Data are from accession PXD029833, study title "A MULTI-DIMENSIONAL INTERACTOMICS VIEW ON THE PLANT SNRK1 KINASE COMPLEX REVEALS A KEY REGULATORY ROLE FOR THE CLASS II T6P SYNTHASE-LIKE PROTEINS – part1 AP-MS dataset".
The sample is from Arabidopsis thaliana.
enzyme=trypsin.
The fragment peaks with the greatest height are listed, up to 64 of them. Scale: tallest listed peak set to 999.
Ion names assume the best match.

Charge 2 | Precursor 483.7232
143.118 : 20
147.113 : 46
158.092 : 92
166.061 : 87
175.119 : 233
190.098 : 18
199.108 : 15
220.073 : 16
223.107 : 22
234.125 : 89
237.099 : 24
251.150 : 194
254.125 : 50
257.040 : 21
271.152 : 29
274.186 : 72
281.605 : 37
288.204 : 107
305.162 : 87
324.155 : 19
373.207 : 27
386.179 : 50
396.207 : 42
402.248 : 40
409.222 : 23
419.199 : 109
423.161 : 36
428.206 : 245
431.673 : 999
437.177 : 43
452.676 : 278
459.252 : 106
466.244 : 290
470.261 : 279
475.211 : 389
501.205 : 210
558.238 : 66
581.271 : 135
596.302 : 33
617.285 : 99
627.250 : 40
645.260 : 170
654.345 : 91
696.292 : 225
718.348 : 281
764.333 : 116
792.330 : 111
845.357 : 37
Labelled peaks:
mz,ion
175.119,y1 +R
409.222,y3 +SF
466.244,y4 +G
581.271,y5 +D
696.292,y6 +D
271.152,b2 +NR
386.179,b3 +D
501.205,b4 +D
558.238,b5 +G
645.260,b6 +S
792.330,b7 +F
158.092,y1-NH3
305.162,y2-NH3
254.125,b2-NH3
627.250,b6-H2O
764.333,a7
475.211,prec-NH3++
Peptide: NRDDGSFR
ID confidence: secure
Formula: C38H59N15O15
Precursor error: +0.4 ppm
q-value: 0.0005
Precursor neutral mass: 965.432 Da
Specificity: one end was not made by the enzyme
Order not fixed by the main ion series: N1-R2